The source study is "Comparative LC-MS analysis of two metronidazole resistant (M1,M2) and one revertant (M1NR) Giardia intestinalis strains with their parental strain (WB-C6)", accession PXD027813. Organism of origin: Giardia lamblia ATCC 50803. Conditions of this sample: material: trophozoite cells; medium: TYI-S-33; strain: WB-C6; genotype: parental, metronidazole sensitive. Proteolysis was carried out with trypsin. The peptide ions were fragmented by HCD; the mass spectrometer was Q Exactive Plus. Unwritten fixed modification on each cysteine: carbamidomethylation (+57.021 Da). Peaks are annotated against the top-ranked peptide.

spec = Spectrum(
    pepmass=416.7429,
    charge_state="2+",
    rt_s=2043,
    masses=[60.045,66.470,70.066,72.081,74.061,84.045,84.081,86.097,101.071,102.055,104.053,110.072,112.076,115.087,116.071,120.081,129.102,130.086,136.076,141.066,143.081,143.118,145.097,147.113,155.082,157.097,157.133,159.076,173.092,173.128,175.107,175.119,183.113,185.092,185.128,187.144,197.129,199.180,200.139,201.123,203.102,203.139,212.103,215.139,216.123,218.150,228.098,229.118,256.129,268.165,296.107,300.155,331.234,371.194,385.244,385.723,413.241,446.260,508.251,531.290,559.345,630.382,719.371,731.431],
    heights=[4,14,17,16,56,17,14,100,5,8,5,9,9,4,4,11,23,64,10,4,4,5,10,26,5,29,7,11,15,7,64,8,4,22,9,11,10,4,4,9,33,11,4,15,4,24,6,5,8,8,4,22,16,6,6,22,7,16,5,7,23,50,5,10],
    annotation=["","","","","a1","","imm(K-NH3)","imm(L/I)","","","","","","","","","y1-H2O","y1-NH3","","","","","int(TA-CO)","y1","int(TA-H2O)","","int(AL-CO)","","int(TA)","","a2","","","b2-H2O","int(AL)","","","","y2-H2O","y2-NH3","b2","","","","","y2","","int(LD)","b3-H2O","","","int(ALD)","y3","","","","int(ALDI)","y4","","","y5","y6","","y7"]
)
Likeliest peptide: TTALDIAK
P(correct): 99%
Other possibilities: none found
Elemental formula: C36H65N9O13
Mass error: +1.3 ppm
Cleavages seen: 7 of 7
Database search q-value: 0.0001
Stretches of unproven order: none